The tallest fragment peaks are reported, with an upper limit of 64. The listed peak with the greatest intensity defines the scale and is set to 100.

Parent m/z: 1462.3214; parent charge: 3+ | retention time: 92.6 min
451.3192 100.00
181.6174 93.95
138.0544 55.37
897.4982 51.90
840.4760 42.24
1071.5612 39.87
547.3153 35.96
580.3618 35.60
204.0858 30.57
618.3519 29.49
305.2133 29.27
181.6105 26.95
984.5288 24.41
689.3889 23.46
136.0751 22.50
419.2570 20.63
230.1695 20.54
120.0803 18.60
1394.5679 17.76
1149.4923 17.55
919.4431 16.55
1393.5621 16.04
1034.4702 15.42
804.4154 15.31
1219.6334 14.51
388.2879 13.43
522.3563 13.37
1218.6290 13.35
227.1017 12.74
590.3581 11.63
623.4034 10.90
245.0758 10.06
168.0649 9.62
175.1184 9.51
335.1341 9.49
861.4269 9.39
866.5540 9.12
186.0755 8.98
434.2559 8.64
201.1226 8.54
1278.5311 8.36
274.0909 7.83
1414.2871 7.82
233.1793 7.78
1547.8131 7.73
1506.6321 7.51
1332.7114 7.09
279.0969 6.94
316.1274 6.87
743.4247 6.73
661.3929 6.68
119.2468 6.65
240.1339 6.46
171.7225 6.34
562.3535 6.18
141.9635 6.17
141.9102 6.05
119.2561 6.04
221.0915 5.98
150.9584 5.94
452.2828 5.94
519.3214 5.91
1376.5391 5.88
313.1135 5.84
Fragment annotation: 120.0803 Imm-F | 136.0751 Imm-Y | 201.1226 SL internal | 221.0915 GY internal | 245.0758 DE internal | 279.0969 YD internal | 305.2133 tag ion | 335.1341 NGY internal | 419.2570 b1 | 451.3192 y1 | 519.3214 a2 | 547.3153 b2 | 562.3535 y2-18 | 580.3618 y2 | 590.3581 a3 | 618.3519 b3 | 661.3929 a4 | 689.3889 b4 | 743.4247 y3 | 804.4154 b5 | 840.4760 y4 | 897.4982 y5 | 919.4431 b6 | 984.5288 y6 | 1034.4702 b7 | 1071.5612 y7 | 1149.4923 b8 | 1218.6290 y8 | 1219.6334 y8 isotope | 1278.5311 b9 | 1376.5391 b10-17 | 1393.5621 b10 | 1394.5679 b10 isotope
Top hit: (tmtpro)-NQAADDDDEDLNDTNYDEFNGYAGSLFSSGPYEK(tmtpro), 0.99
PTMs: a TMTpro tag on the N-terminus and a TMTpro tag on K34
Monoisotopic mass: 4383.9337 Da
Bonds covered: 18 of 33
Precursor neutral mass: 4383.942 Da

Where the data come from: Organism(s): Homo sapiens. Conditions of this sample: strain: RPE1; material: cells; tmt mix: wild type and Cdh1 mutant, barasertib and untreated. Enzymatic digestion was performed using trypsin. Peptides were fragmented with HCD and the spectra were recorded on Orbitrap Eclipse.